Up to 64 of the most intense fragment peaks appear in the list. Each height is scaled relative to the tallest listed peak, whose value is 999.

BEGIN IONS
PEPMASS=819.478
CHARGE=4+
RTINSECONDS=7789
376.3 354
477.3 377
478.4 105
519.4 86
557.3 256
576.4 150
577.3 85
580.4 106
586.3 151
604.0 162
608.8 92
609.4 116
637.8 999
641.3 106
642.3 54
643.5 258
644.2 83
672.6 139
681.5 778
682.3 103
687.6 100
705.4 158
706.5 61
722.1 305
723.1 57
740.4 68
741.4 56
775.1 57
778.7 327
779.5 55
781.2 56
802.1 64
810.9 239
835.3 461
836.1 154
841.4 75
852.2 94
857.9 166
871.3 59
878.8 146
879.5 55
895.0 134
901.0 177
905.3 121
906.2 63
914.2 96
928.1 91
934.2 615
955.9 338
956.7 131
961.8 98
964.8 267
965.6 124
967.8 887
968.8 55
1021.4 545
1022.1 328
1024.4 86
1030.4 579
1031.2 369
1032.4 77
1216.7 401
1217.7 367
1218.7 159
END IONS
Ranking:
  (tmt)-K(tmt)LNSNTQVVLLSATMPSDVLEVTK(tmt) | secure
Mods: a TMT 6/10/11-plex tag on the N-terminus, a TMT 6/10/11-plex tag on K1 and a TMT 6/10/11-plex tag on K24
Monoisotopic mass: 3273.8826 Da
Share of listed intensity explained: 33%
Protein match: Eukaryotic initiation factor 4A-I (EIF4A1, P60842)
Residues: 202-225
Species: Homo sapiens
Cleavage: one end was not made by the enzyme
Order not fixed by the main ion series: K1-V9, P16-L20
Labelled peaks:
- y1, 376.3
- y2, 477.3
- y2 iso1, 478.4
- y3, 576.4
- y9²⁺, 608.8
- b8²⁺ or a2, 672.6
- y4, 705.4
- y4 iso1, 706.5
- b9²⁺, 722.1
- b10²⁺, 778.7
- b11²⁺, 835.3
- b12²⁺, 878.8
- b13-H2O²⁺, 905.3
- b13²⁺, 914.2
- b14²⁺, 964.8
- b15²⁺, 1030.4
- y9, 1216.7
- y9 iso1, 1217.7

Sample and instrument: Species: Homo sapiens. The sample: fraction: 2. Peptides were generated by digestion with trypsin. Peptides were fragmented with CID and the spectra were recorded on Orbitrap Fusion Lumos. MS2 resolution: low (0.5 m/z tolerance).